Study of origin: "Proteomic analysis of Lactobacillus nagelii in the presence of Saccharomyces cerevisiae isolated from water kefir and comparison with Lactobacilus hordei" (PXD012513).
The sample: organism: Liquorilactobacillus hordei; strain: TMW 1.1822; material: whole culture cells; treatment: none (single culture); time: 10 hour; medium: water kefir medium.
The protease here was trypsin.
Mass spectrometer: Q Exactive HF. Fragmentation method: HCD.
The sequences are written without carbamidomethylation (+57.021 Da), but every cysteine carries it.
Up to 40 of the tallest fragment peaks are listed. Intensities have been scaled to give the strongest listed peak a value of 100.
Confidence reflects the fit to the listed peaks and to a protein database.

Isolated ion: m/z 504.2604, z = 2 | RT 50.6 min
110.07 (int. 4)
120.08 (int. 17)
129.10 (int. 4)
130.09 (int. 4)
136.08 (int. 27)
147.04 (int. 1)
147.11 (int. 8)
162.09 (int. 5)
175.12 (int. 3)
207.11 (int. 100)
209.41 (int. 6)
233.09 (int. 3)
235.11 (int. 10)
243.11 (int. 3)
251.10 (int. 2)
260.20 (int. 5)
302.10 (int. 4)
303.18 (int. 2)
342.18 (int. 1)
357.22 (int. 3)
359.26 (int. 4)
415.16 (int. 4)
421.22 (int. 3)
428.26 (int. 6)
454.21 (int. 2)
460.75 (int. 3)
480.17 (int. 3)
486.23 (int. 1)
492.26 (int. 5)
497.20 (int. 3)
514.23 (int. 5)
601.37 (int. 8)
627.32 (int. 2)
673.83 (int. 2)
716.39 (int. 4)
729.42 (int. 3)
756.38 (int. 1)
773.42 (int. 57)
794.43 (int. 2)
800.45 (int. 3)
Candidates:
1. SFGDNQVLK (very high)
Elemental formula: C44H70N12O15; Calculated monoisotopic mass: 1006.5084 Da; Precursor error: -2.1 ppm; Bonds covered: 7 of 8; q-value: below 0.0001; Stretches of unproven order: N5-Q6
Explained peaks:
110.07 (int. 4) <?>
120.08 (int. 17) <F immonium>
129.10 (int. 4) <y1-H2O>
130.09 (int. 4) <y1-NH3>
136.08 (int. 27) <?>
147.04 (int. 1) <?>
147.11 (int. 8) <y1>
162.09 (int. 5) <?>
175.12 (int. 3) <?>
207.11 (int. 100) <a2>
209.41 (int. 6) <?>
233.09 (int. 3) <?>
235.11 (int. 10) <b2>
243.11 (int. 3) <int. NQ>
251.10 (int. 2) <?>
260.20 (int. 5) <y2>
302.10 (int. 4) <?>
303.18 (int. 2) <?>
342.18 (int. 1) <int. NQV>
357.22 (int. 3) <?>
359.26 (int. 4) <y3>
415.16 (int. 4) <int. GDNQ>
421.22 (int. 3) <?>
428.26 (int. 6) <?>
454.21 (int. 2) <?>
460.75 (int. 3) <y8²⁺>
480.17 (int. 3) <?>
486.23 (int. 1) <?>
492.26 (int. 5) <?>
497.20 (int. 3) <?>
514.23 (int. 5) <?>
601.37 (int. 8) <y5>
627.32 (int. 2) <?>
673.83 (int. 2) <?>
716.39 (int. 4) <y6>
729.42 (int. 3) <?>
756.38 (int. 1) <y7-NH3>
773.42 (int. 57) <y7>
794.43 (int. 2) <?>
800.45 (int. 3) <?>